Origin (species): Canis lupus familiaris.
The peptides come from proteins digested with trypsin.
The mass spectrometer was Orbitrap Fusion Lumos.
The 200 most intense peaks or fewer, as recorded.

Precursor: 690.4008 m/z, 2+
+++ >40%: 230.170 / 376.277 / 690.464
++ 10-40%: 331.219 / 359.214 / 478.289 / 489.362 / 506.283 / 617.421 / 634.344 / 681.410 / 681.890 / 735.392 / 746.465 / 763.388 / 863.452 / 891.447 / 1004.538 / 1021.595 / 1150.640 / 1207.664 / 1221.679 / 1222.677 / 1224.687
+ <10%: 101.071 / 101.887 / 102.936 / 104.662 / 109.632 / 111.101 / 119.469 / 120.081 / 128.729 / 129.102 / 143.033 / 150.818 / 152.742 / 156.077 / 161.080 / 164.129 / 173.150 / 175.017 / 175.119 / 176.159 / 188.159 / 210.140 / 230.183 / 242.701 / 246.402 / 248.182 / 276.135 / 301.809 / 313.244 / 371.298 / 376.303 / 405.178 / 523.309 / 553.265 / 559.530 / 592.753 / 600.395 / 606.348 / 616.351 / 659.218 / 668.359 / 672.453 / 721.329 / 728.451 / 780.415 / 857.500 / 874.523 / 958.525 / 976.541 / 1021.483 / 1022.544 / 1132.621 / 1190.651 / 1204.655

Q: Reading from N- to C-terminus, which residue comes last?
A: K = lysine.

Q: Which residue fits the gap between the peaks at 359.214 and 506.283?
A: The interval measures 147.069 and matches phenylalanine (F), residue mass 147.068.

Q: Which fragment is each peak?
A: y(1) +K[TMT6plex] 376.277; y(2) +L 489.362; y(3) +Q 617.421; y(4) +E 746.465; y(5) +Q 874.523; y(6) +F 1021.595; b(1) +[TMT6plex]-E 359.214; b(2) +F 506.283; b(3) +Q 634.344; b(4) +E 763.388; b(5) +Q 891.447; b(6) +L 1004.538; y(3)-NH3 600.395; y(4)-H2O 728.451; y(5)-NH3 857.500; a(1) 331.219; a(2) 478.289; a(3) 606.348; a(4) 735.392; a(5) 863.452; a(6) 976.541; p-NH3 2+ 681.890; internal-FQ 276.135; internal-FQE 405.178; imm Q 101.071; imm F 120.081; intact tag 230.170

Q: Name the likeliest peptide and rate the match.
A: [TMT6plex]-EFQEQLK[TMT6plex] (confident, 99%)